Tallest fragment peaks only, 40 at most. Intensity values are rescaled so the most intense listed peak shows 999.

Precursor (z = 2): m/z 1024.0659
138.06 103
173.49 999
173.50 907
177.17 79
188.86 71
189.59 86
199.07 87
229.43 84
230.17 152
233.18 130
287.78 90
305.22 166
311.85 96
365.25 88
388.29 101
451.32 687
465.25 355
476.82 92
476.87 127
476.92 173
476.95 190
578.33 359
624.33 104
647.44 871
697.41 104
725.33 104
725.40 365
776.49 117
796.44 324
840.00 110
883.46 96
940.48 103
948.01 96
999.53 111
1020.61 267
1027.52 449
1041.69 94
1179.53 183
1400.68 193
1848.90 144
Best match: [TMTpro]-C[Carbamidomethyl]LFASGSPFEPVK[TMTpro] (prob. 0.99)
Mods: a TMTpro tag on the N-terminus, carbamidomethylation on C1 and a TMTpro tag on K13; Theoretical neutral mass: 2046.1105 Da; Precursor error: +3.3 ppm; Matched intensity: 50%; Backbone bonds with an ion: 10 of 12; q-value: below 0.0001; Protein match: NAD-dependent malic enzyme, mitochondrial (Me2, Q99KE1); Residues: 441-453; Taxon: Mus musculus; Measured neutral mass: 2046.117 Da; Order not shown by the fragments: P8-F9, P11-V12
Fragment annotation:
138.06 103 ?
173.49 999 ?
173.50 907 ?
177.17 79 ?
188.86 71 ?
189.59 86 ?
199.07 87 ?
229.43 84 ?
230.17 152 ?
233.18 130 ?
287.78 90 ?
305.22 166 tag ion
311.85 96 ?
365.25 88 ?
388.29 101 ?
451.32 687 y1
465.25 355 b1
476.82 92 ?
476.87 127 ?
476.92 173 ?
476.95 190 ?
578.33 359 b2
624.33 104 ?
647.44 871 y3
697.41 104 a3
725.33 104 ?
725.40 365 b3
776.49 117 y4
796.44 324 b4
840.00 110 ?
883.46 96 b5
940.48 103 b6
948.01 96 ?
999.53 111 a7
1020.61 267 y6
1027.52 449 b7
1041.69 94 ?
1179.53 183 ?
1400.68 193 b10
1848.90 144 ?

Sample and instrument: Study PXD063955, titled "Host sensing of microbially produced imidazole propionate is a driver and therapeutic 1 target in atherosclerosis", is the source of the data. Species of origin: Mus musculus. Digestion of the proteins employed trypsin. Fragmentation was carried out by HCD, with Orbitrap Fusion as the instrument.